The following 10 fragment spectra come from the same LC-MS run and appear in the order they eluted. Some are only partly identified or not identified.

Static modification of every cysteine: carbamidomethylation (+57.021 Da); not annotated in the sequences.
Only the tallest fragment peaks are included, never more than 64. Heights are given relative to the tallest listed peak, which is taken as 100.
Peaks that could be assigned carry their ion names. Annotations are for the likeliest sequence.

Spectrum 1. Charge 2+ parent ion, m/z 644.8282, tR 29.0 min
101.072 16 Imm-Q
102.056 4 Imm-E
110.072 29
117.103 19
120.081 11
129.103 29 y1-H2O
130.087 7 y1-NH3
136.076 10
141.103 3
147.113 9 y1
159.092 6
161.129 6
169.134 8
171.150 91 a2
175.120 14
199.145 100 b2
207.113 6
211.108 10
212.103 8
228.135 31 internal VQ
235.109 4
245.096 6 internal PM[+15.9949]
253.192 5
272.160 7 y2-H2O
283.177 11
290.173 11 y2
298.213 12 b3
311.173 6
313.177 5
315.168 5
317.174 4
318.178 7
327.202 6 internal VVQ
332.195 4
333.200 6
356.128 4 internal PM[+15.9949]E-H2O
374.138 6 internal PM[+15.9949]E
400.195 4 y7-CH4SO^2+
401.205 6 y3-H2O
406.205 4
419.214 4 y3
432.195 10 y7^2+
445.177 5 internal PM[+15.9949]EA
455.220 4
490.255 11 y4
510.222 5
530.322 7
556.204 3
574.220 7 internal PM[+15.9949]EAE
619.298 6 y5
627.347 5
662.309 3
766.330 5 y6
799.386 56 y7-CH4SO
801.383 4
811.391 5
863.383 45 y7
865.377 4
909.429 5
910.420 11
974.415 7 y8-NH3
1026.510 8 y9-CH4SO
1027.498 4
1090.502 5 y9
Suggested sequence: VVVQPM[+15.9949]EAEE[+14.0157]K
Chance of being right: 90%
Next best: none found
Modified residues: oxidation on M6 and methylation on E10
Matched intensity: 67%
Backbone bonds with an ion: 9 of 10
Protein match: Co-chaperonin GroES (groES, Q1PY42)

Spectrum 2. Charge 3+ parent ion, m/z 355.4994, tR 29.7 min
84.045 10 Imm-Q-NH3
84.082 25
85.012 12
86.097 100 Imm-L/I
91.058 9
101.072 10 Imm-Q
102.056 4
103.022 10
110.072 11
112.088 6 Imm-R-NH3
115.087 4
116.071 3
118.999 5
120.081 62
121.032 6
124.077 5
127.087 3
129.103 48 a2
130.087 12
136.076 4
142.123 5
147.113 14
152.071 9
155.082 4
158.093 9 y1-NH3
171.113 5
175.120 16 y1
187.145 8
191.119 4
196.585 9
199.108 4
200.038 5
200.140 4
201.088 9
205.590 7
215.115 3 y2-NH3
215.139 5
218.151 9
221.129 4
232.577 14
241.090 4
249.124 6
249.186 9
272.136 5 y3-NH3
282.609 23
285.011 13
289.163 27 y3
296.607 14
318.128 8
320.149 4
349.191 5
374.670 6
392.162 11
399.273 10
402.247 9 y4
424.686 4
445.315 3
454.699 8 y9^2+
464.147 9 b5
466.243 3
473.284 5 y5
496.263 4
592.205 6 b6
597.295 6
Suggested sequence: GVGPDQALGGR with a calcium ion in place of two protons (+37.947 Da) (unlocalised)
Chance of being right: 90%
Next best: none found
Protein match: Nitrite oxidoreductase subunit A (narG, Q1PZD8)

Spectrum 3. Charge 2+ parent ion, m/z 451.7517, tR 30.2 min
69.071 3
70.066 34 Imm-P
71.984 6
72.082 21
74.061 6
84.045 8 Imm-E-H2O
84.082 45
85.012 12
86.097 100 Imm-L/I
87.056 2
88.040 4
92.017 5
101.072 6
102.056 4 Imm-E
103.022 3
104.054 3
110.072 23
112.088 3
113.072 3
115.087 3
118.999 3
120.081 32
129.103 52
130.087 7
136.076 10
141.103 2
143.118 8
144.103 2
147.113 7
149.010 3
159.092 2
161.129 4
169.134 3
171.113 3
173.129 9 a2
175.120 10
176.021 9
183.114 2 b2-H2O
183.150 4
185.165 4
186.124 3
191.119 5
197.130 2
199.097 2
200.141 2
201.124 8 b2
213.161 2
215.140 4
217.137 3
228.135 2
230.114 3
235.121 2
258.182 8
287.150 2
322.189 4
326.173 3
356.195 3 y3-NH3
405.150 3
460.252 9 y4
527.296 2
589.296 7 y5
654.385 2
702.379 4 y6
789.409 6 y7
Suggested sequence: ISIESPSR[+14.0157]
Chance of being right: 15%
Next best: ISIE[+14.0157]SPSR - 10%
These differ only in where the modification sits.

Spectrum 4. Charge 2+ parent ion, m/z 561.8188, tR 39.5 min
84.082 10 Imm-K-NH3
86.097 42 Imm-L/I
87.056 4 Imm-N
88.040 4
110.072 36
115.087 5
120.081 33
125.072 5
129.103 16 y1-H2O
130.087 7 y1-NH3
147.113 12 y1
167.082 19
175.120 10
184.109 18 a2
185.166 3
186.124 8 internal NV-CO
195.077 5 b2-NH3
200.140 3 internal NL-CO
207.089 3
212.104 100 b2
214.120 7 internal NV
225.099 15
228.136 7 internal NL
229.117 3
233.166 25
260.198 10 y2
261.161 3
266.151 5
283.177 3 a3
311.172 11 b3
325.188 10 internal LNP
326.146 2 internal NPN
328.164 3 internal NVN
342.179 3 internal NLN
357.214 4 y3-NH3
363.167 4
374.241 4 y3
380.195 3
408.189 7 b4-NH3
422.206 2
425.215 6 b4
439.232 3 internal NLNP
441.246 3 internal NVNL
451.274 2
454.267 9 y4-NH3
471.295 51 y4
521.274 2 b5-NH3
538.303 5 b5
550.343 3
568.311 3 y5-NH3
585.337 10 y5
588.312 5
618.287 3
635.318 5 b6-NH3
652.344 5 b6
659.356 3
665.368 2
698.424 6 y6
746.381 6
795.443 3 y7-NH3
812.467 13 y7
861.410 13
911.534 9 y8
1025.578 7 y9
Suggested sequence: PNVNLNPNLK
Chance of being right: 99%
Next best: none found
Modified residues: none
Matched intensity: 67%
Backbone bonds with an ion: 9 of 9
Protein match: S-layer protein (KsCSTR_09970, A0A6G7GLF5)
Peptide ends: one end was not made by the enzyme

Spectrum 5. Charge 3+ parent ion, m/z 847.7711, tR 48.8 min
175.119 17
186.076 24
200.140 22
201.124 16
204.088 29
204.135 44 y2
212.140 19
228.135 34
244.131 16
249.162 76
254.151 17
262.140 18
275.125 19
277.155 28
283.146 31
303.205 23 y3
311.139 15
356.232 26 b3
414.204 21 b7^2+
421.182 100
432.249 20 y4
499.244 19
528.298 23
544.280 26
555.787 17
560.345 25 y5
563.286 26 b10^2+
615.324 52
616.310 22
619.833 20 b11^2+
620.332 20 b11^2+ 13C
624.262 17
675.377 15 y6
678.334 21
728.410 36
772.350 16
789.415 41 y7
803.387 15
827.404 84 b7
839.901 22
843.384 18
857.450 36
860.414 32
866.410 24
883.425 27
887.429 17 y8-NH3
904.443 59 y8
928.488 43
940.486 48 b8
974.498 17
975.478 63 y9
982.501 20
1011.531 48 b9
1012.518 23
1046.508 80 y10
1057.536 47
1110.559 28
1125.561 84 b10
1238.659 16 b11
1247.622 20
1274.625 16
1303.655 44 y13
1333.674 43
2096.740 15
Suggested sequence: KVQNQNDIANIGSIAAN[+0.9840]NDKEVGK
Chance of being right: 90%
Next best: KVQNQNDIANIGSIAANN[+0.9840]DKEVGK - 5%
These differ only in where the modification sits.
Modified residues: deamidation on N17
Matched intensity: 41%
Backbone bonds with an ion: 15 of 23

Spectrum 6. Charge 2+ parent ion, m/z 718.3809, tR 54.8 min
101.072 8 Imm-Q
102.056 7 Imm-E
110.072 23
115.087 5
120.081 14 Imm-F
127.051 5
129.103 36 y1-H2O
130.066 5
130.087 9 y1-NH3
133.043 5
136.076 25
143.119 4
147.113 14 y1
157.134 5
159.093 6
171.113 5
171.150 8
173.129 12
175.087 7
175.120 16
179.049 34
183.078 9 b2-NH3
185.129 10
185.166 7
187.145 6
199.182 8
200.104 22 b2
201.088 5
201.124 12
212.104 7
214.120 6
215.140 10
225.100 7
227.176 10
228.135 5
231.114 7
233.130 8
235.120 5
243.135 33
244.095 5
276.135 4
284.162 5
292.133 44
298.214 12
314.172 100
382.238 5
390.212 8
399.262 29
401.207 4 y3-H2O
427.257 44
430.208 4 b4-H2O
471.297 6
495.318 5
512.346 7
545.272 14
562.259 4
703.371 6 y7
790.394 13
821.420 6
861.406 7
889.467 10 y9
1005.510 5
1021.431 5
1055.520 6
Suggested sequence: AQFTVVSGGGIEE[+14.0157]K
Chance of being right: 20%
Next best: AQFTVVSGGGIE[+14.0157]EK - 20%
These differ only in where the modification sits.

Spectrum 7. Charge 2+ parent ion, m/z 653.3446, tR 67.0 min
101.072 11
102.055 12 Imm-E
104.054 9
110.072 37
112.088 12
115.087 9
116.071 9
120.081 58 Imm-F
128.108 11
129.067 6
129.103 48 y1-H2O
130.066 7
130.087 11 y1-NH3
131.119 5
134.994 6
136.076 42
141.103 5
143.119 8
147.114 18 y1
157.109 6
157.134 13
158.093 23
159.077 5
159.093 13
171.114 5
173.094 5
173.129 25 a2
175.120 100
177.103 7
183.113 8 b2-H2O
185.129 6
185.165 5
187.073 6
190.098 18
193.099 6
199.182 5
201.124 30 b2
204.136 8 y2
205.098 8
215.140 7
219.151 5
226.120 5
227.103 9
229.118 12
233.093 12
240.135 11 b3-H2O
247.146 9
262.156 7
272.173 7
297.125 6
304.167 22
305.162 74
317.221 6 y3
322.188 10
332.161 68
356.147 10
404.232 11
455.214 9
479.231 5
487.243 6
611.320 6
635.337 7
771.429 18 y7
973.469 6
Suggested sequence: VTGFEPEEVLGK picked at isotope +1
Chance of being right: 80%
Next best: none found

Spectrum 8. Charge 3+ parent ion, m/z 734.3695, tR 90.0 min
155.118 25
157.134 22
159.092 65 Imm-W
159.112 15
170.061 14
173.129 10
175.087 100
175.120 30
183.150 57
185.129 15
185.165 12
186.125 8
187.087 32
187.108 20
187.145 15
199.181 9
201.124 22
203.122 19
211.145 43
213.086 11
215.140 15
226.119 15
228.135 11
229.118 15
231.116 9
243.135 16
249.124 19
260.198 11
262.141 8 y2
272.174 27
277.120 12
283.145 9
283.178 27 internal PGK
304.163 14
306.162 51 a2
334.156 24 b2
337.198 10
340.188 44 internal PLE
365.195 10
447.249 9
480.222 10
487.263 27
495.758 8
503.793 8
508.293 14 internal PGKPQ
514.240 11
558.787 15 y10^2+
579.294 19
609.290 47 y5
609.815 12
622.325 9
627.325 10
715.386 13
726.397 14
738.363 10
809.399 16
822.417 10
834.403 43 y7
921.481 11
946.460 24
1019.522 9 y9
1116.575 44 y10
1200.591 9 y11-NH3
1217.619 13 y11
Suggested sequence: FWPLEFYTPGKPQPSYDK picked at isotope +1
Chance of being right: 90%
Next best: none found
Modified residues: none
Matched intensity: 32%
Backbone bonds with an ion: 7 of 17
Protein match: Phosphoribosylaminoimidazole-succinocarboxamide synthase (purC, Q1Q117)

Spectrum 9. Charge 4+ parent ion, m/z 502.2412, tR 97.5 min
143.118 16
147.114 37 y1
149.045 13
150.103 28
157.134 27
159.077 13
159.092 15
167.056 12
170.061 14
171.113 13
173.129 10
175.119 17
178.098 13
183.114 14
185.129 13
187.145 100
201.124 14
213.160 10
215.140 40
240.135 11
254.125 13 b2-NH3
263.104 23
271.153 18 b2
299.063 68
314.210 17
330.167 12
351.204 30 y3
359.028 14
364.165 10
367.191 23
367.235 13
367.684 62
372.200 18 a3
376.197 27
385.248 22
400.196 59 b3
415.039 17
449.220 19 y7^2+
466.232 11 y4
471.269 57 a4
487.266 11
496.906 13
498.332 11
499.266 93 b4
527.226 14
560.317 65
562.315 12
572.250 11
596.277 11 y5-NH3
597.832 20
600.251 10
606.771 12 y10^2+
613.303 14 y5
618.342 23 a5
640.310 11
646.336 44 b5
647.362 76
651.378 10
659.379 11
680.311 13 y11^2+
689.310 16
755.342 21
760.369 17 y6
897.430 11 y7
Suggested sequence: NREVFFDAEHFFDGFK picked at isotope +1
Chance of being right: 99%
Next best: none found
Modified residues: none
Matched intensity: 33%
Backbone bonds with an ion: 11 of 15

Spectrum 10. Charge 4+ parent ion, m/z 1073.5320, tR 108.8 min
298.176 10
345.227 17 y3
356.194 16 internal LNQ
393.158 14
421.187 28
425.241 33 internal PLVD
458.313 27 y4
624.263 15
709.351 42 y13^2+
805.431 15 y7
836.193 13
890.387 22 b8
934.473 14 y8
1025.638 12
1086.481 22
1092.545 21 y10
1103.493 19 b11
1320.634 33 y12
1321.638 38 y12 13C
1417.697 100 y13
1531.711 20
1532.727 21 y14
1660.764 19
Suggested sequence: NTTTEDLDAAAYLSPLVDVGLLNQIEN[+0.9840]PPMSAETMDIIGR picked at isotope +2
Chance of being right: 45%
Next best: NTTTEDLDAAAYLSPLVDVGLLN[+0.9840]QIENPPMSAETMDIIGR picked at isotope +2 - 30%; NTTTEDLDAAAYLSPLVDVGLLNQIENPPMSAETMDIIGR picked at isotope +3 - 10%; NTTTEDLDAAAYLSPLVDVGLLNQ[+0.9840]IENPPMSAETMDIIGR picked at isotope +2 - 5%
Either deamidation, or the instrument picked a heavier isotope.
Protein match: Kef-type K+ transport systems (NAD-binding component fused to domain related to exopolyphosphatase) (KsCSTR_04930, Q1Q091)

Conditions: Species listed for the study: Candidatus Kuenenia stuttgartensis and Candidatus Brocadia sapporoensis. The study characterises the surface-layer protein glycosylation of anammox bacteria, mainly Ca. Kuenenia stuttgartiensis, using a new untargeted glycoproteomics approach that bins glycan masses from high-resolution shotgun proteomics data. Enrichment culture biomass and a gel-isolated putative surface-layer protein of Ca. Brocadia sapporoensis were analysed. Recorded for this sample: material: enrichment culture biomass. Proteolysis: trypsin. Measured on Q Exactive (HCD).